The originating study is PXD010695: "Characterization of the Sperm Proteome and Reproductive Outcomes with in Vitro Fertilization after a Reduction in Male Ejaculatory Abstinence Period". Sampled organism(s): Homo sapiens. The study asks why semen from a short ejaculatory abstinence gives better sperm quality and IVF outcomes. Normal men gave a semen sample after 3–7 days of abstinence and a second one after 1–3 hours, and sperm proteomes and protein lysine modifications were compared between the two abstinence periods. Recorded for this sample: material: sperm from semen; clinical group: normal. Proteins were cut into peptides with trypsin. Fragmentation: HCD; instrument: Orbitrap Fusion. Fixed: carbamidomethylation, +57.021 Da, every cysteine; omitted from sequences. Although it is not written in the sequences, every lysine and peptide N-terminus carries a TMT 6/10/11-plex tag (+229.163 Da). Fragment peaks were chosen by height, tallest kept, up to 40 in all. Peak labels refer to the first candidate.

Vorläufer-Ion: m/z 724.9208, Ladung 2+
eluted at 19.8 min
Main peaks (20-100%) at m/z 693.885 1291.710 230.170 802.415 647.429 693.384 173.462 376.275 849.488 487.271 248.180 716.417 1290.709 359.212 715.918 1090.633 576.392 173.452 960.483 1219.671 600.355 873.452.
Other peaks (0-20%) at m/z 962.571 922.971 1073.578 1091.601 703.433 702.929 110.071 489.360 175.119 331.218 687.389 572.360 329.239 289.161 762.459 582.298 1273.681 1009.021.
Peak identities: 230.170 is whole tag | 331.218 is a1 | 359.212 is b1 | 376.275 is y1 | 487.271 is b2 | 489.360 is y2 | 572.360 is a3 | 576.392 is y3 | 600.355 is b3 | 647.429 is y4 | 687.389 is b4 | 715.918 is parent-H2O^2+ | 716.417 is parent-H2O^2+ isotope | 762.459 is y5 | 802.415 is b5 | 849.488 is y6 | 873.452 is b6 | 960.483 is b7 | 962.571 is y7 | 1073.578 is b8 | 1090.633 is y8
Candidate: EQLSDASLK, 0.99
Bonds covered: 8 of 8 | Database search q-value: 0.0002 | Protein: Coiled-coil domain-containing protein 27 (CCDC27, Q2M243) | Location: 288-296 | Species: Homo sapiens | Order not fixed by the main ion series: none